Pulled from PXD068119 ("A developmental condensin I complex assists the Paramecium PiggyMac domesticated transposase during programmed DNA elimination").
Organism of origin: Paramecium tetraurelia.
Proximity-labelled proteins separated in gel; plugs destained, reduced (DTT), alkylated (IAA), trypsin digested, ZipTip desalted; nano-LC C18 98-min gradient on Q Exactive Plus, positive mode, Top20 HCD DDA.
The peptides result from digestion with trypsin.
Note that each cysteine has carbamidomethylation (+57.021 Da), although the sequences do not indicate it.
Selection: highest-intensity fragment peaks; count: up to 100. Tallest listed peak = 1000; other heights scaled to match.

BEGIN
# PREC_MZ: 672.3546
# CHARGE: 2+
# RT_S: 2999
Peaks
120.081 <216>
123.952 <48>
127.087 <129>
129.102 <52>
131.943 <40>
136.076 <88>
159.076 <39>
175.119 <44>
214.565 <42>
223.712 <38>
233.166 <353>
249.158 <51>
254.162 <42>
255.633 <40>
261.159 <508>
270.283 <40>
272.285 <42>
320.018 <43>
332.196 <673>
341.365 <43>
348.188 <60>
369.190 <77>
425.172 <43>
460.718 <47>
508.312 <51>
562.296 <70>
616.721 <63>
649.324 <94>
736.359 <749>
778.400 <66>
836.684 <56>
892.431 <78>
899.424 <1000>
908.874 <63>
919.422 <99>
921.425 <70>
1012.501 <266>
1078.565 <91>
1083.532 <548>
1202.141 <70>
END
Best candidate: LFALYSSTAQSR - very high
Molecular formula: C60H94N16O19; Calculated monoisotopic mass: 1342.6881 Da; Explained intensity: 75%; Measured neutral mass: 1342.695 Da
Labelled peaks:
mz,ion
120.081,immonium F
136.076,immonium Y
175.119,y1
233.166,a2
261.159,b2
332.196,b3
348.188,int(ALY)
562.296,y5
649.324,y6
736.359,y7
899.424,y8
1012.501,y9
1083.532,y10